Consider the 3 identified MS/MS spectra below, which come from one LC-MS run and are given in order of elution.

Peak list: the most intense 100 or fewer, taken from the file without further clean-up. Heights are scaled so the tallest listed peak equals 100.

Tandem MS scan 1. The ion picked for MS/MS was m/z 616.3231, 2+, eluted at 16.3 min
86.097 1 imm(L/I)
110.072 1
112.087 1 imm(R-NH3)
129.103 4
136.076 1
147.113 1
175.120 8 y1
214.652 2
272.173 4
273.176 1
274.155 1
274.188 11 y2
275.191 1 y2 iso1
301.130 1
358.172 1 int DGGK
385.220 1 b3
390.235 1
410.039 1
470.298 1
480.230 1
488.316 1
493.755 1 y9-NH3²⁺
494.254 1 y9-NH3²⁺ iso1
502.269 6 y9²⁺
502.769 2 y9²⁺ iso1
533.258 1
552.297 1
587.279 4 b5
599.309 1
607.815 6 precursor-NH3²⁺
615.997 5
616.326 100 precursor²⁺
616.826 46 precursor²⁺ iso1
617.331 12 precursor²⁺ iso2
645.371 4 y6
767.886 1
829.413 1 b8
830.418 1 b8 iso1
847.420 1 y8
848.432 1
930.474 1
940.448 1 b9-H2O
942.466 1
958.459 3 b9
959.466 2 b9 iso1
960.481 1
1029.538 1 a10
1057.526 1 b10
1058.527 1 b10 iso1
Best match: LDRSDGGKEVR [almost certain]
PTMs: none; Elemental formula: C49H86N18O19; Calculated mass: 1230.6317 Da; Precursor error: -0.0 ppm; Source protein: Ankyrin repeat domain-containing protein 11 (Ankrd11, E9Q4F7); Position in protein: 42-52

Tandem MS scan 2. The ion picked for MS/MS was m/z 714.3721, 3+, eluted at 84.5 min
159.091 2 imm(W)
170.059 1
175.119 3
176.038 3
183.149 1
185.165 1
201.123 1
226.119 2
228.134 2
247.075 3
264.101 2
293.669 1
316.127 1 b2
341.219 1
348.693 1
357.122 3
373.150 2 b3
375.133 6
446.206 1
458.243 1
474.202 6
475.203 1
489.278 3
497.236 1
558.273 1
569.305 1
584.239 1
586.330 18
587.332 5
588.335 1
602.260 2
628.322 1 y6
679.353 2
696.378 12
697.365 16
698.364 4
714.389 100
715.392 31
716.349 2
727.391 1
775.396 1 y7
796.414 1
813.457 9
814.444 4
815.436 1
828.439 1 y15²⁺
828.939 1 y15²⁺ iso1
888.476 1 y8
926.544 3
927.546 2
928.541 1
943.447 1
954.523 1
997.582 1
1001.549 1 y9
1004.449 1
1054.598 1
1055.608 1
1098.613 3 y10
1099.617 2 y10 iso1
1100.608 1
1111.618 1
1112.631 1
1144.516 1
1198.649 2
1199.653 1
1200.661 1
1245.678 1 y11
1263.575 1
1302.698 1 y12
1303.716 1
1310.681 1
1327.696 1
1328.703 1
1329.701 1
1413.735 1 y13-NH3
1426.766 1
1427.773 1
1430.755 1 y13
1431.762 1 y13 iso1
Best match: WEGLPQQGFPIIFHGVMGK [highly likely]
PTMs: none; Elemental formula: C102H149N25O24S; Calculated mass: 2140.0928 Da; Precursor error: +0.8 ppm; Source protein: Putative helicase MOV-10 (Mov10, P23249); Position in protein: 767-785

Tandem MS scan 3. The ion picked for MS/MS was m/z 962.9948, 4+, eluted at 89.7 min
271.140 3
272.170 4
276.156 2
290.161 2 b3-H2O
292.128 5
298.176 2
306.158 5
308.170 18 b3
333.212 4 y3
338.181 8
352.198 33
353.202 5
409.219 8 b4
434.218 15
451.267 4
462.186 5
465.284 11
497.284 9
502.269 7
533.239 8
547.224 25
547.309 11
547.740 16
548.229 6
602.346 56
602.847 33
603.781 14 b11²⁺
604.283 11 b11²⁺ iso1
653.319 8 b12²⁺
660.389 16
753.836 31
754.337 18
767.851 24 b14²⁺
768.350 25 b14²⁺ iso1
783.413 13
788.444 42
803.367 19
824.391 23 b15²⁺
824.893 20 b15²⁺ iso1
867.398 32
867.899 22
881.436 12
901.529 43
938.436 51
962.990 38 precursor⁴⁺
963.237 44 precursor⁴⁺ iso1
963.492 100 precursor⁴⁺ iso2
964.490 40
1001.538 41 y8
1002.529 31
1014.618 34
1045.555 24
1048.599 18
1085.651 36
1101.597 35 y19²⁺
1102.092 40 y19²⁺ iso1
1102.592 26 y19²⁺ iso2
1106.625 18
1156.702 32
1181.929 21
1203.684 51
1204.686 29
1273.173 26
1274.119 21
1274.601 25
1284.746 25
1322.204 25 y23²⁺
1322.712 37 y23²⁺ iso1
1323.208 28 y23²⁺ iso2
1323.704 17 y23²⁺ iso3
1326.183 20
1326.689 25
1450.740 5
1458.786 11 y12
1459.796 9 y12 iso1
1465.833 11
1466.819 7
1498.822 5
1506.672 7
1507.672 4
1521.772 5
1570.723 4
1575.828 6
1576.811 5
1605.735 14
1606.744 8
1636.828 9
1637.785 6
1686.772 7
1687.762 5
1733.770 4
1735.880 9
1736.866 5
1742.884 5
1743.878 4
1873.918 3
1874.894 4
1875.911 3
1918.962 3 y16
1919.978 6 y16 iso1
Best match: IGHTGMETEHIVDNILAVSEMLSEKLPEKWQSVK [highly likely]
PTMs: none; Elemental formula: C169H274N44O54S2; Calculated mass: 3847.9488 Da; Precursor error: +0.3 ppm; Source protein: Ribosomal L1 domain-containing protein 1 (Rsl1d1, Q8BVY0); Position in protein: 215-248
Probable second peptide in the scan: THLLSAAQGHMDEDVQAALLQIIQMR (3+, m/z 963.83): 306.158 = y2, 352.198 = b3, 434.218 = y3, 465.284 = b4, 660.389 = y5, 788.444 = y6, 901.529 = y7, 1085.651 = y9, 1284.746 = y11, 1605.735 = b15

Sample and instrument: The origin of the sample is Mus musculus. Digestion was done with trypsin. Which instrument and fragmentation? Q Exactive HF-X and HCD.